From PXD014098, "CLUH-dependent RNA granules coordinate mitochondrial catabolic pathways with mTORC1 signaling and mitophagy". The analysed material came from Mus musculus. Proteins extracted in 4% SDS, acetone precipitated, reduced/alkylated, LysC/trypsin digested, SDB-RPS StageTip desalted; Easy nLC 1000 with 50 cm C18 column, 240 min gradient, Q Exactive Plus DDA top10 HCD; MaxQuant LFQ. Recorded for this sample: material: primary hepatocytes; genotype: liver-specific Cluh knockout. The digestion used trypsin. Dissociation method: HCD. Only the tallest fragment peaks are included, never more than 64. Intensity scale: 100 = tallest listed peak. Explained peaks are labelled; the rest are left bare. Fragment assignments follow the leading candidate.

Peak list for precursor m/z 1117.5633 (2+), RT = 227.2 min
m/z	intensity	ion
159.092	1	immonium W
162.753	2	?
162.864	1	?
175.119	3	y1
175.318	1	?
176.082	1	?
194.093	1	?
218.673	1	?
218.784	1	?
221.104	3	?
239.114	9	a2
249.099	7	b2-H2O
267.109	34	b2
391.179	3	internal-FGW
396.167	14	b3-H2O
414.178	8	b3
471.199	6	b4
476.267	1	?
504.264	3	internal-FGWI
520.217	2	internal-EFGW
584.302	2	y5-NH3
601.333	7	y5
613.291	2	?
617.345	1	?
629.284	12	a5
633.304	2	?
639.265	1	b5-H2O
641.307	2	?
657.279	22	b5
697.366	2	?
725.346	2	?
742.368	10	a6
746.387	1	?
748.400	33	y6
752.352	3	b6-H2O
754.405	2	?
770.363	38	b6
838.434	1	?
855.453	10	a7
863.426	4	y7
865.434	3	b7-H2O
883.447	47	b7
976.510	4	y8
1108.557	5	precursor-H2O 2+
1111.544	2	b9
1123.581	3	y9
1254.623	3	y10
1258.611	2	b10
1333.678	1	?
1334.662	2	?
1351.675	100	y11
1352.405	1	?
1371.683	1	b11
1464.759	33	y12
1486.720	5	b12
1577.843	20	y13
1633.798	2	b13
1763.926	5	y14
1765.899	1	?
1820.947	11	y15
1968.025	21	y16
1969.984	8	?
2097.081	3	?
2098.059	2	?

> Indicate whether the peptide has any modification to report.
No modifications to list.

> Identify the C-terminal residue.
Arginine, symbol R.

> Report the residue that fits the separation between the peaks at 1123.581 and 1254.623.
The two peaks differ by 131.042; this matches methionine (M), residue mass 131.040.

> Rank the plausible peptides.
HEFGWIIPMFLDFPLSER, probability 99%

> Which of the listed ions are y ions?
y1, y5, y6, y7, y8, y9, y10, y11, y12, y13, y14, y15 and y16.